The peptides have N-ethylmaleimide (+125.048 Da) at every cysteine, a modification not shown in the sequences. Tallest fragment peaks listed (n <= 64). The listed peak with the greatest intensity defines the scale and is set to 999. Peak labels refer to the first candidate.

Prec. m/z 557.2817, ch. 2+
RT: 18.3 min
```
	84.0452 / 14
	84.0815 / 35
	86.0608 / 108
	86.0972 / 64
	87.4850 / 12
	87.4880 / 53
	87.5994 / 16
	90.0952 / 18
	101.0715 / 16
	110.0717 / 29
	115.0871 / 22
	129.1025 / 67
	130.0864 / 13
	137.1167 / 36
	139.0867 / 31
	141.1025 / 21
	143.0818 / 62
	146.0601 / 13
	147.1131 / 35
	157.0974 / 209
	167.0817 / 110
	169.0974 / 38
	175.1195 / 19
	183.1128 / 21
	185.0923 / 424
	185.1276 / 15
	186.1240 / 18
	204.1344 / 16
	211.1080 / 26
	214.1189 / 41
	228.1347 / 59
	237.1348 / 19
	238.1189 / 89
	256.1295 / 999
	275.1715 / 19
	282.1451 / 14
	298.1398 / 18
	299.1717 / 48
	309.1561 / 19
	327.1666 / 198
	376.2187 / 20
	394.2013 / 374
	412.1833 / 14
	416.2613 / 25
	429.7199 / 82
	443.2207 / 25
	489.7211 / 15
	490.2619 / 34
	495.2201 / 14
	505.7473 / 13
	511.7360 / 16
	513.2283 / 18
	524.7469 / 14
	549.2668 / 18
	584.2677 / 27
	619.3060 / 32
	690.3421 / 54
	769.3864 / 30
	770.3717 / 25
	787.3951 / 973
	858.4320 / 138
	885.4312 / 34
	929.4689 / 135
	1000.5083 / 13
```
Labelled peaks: 84.0452 -> Imm-E-H2O, 84.0815 -> Imm-K-NH3, 86.0608 -> a1, 115.0871 -> int AA-CO, 129.1025 -> y1-H2O, 130.0864 -> y1-NH3, 141.1025 -> int AP-CO, 143.0818 -> int AA, 147.1131 -> y1, 157.0974 -> a2, 167.0817 -> b2-H2O, 169.0974 -> int AP, 185.0923 -> b2, 186.1240 -> y2-H2O, 204.1344 -> y2, 214.1189 -> int AAA, 228.1347 -> a3, 238.1189 -> b3-H2O, 256.1295 -> b3, 275.1715 -> y3, 298.1398 -> int PAE, 299.1717 -> a4, 309.1561 -> b4-H2O, 327.1666 -> b4, 376.2187 -> y4, 394.2013 -> y8²⁺, 412.1833 -> int PAEN, 429.7199 -> y9²⁺, 490.2619 -> y5, 513.2283 -> int PAENT, 584.2677 -> int PAENTA, 619.3060 -> y6, 690.3421 -> y7, 769.3864 -> y8-H2O, 770.3717 -> y8-NH3, 787.3951 -> y8, 858.4320 -> y9, 929.4689 -> y10, 1000.5083 -> y11
Proposed peptide: (+42.01)-AAAAPAENTAGK
Estimated confidence: 80%

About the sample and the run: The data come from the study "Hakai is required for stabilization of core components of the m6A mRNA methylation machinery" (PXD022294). Species of origin: Drosophila melanogaster. Sample details: strain: S2R+; material: cells; silac mix: Hakai knockdown (heavy) vs lacZ control knockdown (light), forward. The protein sample was treated with trypsin for digestion. Precursors were fragmented using HCD; instrument: Q Exactive Plus.